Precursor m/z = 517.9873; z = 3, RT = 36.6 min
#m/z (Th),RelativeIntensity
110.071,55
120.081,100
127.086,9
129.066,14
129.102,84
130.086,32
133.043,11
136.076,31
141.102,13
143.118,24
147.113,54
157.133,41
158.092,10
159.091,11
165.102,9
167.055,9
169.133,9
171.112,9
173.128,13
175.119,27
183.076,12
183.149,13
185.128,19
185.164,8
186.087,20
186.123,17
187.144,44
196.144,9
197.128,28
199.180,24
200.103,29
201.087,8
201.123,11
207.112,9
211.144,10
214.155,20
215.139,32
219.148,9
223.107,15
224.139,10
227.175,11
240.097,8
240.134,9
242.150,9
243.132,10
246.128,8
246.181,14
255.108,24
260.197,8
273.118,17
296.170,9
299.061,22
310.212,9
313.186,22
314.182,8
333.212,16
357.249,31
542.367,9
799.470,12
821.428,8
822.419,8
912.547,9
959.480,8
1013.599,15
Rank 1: LAQLITLEQGKPLK 0.99
Formula: C71H126N18O20; Theoretical neutral mass: 1550.9396 Da; Cleavages seen: 9 of 13; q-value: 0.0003
Assignments:
147.113  y1
260.197  y2
357.249  y3
542.367  y5
799.470  y7
912.547  y8
1013.599  y9
185.128  b2
313.186  b3
129.102  y1-H2O
130.086  y1-NH3
157.133  a2
314.182  int. QGK

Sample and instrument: Proteins were cut into peptides with trypsin. Frag. method: HCD.